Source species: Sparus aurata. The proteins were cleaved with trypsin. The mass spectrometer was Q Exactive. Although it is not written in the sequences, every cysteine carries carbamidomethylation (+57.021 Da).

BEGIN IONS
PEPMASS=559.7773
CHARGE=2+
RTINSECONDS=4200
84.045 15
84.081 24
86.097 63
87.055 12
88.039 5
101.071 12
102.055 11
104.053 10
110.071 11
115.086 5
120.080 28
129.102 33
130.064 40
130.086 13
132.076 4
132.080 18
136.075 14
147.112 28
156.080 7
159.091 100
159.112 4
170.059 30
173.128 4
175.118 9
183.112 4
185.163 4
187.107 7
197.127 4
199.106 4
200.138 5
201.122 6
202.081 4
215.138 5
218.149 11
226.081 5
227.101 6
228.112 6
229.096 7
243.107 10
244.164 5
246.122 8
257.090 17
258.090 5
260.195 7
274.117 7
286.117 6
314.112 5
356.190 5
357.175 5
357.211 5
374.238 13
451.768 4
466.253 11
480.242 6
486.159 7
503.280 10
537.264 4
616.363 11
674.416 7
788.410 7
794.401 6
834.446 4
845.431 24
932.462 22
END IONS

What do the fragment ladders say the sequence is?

The precursor at m/z 559.7773, charge 2+, has a neutral mass of 1117.540 Da.

For the y series, read from the C-terminus and start from water plus a proton (19.018):
y1 147.112: +128.094 = K
y2 260.195: +113.083 = L/I
y3 374.238: +114.043 = N
y4 503.280: +129.042 = E
y5 616.363: +113.083 = L/I
y7 788.410: +172.047 = possibly D + G
y8 845.431: +57.021 = G
y9 932.462: +87.031 = S
From: last y ion; to: whole peptide (MH+); difference: 186.09 = W

Result: WSG[172.047 Da]LENLK, incomplete where a mass is shown. Read L as L or I.

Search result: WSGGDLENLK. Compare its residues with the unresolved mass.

GD accounts for the 172.047 gap (calc. 172.048).
Peptide mass: 1117.540 Da (calculated).

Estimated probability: 0.99
What each peak is: 84.045 = imm. E-H2O, 84.081 = imm. K-NH3, 86.097 = imm. L/I, 87.055 = imm. N, 88.039 = imm. D, 102.055 = imm. E, 129.102 = y1-H2O, 130.086 = y1-NH3, 147.112 = y1, 159.091 = imm. W, 202.081 = internal SGG, 246.122 = a2, 260.195 = y2, 274.117 = b2, 357.175 = internal LEN, 357.211 = y3-NH3, 374.238 = y3, 503.280 = y4, 616.363 = y5, 788.410 = y7, 845.431 = y8, 932.462 = y9